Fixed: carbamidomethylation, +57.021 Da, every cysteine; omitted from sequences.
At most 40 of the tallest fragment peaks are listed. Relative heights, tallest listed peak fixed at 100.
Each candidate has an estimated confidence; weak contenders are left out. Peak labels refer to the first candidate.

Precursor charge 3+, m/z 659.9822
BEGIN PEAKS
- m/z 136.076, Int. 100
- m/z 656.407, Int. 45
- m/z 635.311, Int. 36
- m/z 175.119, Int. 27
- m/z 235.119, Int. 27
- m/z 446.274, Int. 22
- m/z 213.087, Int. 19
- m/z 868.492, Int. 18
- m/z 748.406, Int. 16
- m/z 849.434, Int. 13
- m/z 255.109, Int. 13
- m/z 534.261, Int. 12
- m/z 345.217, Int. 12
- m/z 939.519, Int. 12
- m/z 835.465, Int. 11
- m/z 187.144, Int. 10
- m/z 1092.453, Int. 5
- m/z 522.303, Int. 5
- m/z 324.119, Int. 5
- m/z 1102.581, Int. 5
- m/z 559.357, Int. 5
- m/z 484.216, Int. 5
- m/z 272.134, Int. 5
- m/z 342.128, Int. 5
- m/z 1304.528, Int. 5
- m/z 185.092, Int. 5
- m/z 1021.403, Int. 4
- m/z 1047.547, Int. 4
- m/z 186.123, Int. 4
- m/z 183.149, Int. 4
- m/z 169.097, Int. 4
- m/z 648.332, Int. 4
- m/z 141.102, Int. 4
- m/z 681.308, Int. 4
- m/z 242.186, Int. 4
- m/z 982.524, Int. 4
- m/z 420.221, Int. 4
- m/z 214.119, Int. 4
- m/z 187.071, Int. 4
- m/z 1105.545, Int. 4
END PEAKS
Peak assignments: 175.119 is y1 +R, 446.274 is y4 +TAV, 559.357 is y5 +L, 656.407 is y6 +P, 868.492 is y8 +PD, 939.519 is y9 +A, 1102.581 is y10 +Y, 187.071 is b2 +EG, 1021.403 is b8-H2O, 1092.453 is b9-H2O, 1304.528 is b11-H2O, 141.102 is AP-CO internal, 169.097 is AP internal, 185.092 is PD-CO internal, 213.087 is PD internal, 235.119 is PH internal, 136.076 is immonium Y
Peptide: EGYYEPHYAPDPLTAVR - 90%; alternatively EGYYEPHYAPDPITAVR - 10%
Modified residues: none; Elemental formula: C91H128N22O28; Calculated mass: 1976.9268 Da; Intensity explained: 62%; Backbone bonds with an ion: 8 of 16; Order not shown by the fragments: E1-G2, Y3-H7, P10-D11, T14-V16
Likely interfering peptide: DRPDLAEFSLR (2+), giving 272.134 is b2, 484.216 is b4, 522.303 is y4, 835.465 is y7, 1047.547 is y9

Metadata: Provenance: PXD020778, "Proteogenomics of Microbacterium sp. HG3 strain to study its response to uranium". Sample from Microbacterium sp. Protease: trypsin. MS/MS acquired on Q Exactive HF.